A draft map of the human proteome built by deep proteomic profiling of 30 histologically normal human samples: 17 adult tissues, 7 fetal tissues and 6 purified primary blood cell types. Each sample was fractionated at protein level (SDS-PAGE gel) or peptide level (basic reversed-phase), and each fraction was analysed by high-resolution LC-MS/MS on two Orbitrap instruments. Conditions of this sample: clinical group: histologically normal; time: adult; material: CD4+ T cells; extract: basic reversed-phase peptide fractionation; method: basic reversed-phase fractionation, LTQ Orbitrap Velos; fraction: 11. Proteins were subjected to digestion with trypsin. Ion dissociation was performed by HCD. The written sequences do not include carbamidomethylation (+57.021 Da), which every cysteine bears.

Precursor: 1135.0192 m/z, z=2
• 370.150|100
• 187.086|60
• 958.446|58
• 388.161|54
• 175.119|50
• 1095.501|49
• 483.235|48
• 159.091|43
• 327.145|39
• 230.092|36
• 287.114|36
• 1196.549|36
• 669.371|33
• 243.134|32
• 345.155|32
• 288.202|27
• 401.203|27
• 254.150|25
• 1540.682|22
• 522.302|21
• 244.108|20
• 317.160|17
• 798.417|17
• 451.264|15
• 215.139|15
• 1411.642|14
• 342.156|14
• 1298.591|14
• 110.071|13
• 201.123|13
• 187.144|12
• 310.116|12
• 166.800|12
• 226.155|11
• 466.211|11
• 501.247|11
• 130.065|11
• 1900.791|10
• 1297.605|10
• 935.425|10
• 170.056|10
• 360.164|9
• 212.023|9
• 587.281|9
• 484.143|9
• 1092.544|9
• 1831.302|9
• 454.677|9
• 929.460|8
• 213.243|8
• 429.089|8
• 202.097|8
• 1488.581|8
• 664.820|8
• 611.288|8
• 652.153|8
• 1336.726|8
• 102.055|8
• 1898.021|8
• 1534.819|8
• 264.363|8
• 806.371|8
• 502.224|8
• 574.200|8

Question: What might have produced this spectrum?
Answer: (carb)-WGTIEVENTTHCEFAYLR, probability 99%

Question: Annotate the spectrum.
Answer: immonium E = 102.055, immonium H = 110.071, immonium W = 159.091, y1 = 175.119, internal TI-CO = 187.144, a1 = 202.097, internal TI = 215.139, b1 = 230.092, internal IE = 243.134, b2 = 287.114, y2 = 288.202, a3 = 360.164, b3-H2O = 370.150, b3 = 388.161, internal GTIE = 401.203, y3 = 451.264, b4-H2O = 483.235, b4 = 501.247, y4 = 522.302, y5 = 669.371, y6 = 798.417, y7 = 958.446, y8 = 1095.501, y9 = 1196.549, y10 = 1297.605, y11 = 1411.642, y12 = 1540.682